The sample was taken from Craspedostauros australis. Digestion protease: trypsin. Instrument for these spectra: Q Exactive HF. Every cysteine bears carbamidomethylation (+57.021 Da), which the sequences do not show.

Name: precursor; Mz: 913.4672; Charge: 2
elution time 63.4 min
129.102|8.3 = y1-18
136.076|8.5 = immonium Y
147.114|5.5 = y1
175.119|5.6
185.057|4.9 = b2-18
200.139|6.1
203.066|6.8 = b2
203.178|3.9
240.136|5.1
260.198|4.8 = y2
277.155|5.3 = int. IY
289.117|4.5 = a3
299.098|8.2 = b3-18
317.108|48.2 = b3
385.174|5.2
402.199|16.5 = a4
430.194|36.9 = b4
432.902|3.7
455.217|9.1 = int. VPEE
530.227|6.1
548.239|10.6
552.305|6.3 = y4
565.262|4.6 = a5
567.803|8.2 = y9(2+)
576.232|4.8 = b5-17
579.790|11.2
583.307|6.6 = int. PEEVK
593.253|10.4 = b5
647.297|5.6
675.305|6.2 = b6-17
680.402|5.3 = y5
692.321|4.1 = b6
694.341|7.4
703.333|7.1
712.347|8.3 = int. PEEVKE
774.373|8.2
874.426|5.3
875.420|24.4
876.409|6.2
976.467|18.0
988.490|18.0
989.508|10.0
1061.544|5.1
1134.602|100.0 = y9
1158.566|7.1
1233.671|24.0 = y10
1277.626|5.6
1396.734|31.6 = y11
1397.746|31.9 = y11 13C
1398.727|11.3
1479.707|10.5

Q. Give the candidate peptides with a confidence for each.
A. DSNIYVPEEVKEYLK 0.99

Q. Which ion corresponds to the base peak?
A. The peak at m/z 1134.602 is y9: the last 9 residues (PEEVKEYLK), charge 1+.

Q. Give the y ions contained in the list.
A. y1, y2, y4, y5, y9, y10 and y11.

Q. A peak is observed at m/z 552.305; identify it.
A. The ion observed at m/z 552.305 is y4. It represents the last 4 residues (EYLK), charge 1+.